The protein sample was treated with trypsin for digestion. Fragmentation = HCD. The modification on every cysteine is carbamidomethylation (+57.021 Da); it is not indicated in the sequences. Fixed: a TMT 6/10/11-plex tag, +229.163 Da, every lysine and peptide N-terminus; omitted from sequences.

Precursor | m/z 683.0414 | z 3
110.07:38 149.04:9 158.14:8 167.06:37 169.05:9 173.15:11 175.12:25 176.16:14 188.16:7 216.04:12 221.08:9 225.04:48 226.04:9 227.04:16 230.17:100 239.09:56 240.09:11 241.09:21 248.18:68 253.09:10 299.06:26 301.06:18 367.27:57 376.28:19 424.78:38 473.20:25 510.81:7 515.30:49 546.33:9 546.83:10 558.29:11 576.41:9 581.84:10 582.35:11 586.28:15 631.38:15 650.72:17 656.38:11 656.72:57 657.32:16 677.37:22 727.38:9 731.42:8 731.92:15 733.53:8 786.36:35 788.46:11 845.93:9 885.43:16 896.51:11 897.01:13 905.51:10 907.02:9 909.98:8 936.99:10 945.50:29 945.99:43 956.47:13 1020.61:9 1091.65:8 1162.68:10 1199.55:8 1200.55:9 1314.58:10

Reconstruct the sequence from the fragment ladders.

Precursor neutral mass is 2046.102 Da (m/z 683.0414, charge state 3+).

In the y series, reading runs from the C-terminus and begins at water plus a proton (19.018):
y1 376.28: +357.26 = K(+229.16)
y2 733.53: +357.25 = K(+229.16)
y(n) 1020.61: +287.08 = residues left unassigned
y(n) 1091.65: +71.04 = A
y(n) 1162.68: +71.03 = A
Final y -> MH+: 884.43 = residues left unassigned

Start at 1.007 (a proton) and follow the b series from the N-terminus:
b1 473.20: +472.19 = Y(+79.97) with the terminal +229.16
b2 586.28: +113.08 = L/I
b3 657.32: +71.04 = A
b4 786.36: +129.04 = E
b5 885.43: +99.07 = V
b6 956.47: +71.04 = A
b(n) 1199.55: +243.08 = maybe D + Q, or E + N; order not shown
b(n) 1314.58: +115.03 = D
Subtract the last b ion from the whole peptide (MH+, less water): 714.52 = a gap consistent with K(+229.16) + K(+229.16)

Across the two ladders, b 1199.55 to the complement of y 1020.61: 172.04 = maybe D + G; order not shown

So far the sequence reads Y[+79.9663]LAEVAA<172.04>DKK, with masses in place of the unread parts. Any L could be I.

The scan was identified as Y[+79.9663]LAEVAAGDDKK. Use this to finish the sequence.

GD weighs 172.048, for the gap of 172.04.
Peptide mass: 2046.101 Da (calculated).

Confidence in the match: 99%
Peak identities:
- 376.28: y1
- 733.53: y2
- 367.27: y2(2+)
- 424.78: y3(2+)
- 1020.61: y5
- 510.81: y5(2+)
- 1091.65: y6
- 546.33: y6(2+)
- 1162.68: y7
- 581.84: y7(2+)
- 631.38: y8(2+)
- 731.42: y10(2+)
- 473.20: b1
- 586.28: b2
- 657.32: b3
- 786.36: b4
- 885.43: b5
- 956.47: b6
- 1199.55: b9
- 1314.58: b10
- 558.29: a2
- 677.37: prec-NH3(3+)
- 216.04: immonium Y(ph)
- 230.17: intact tag
- 546.83: y6(2+) iso1
- 582.35: y7(2+) iso1
- 1200.55: b9 iso1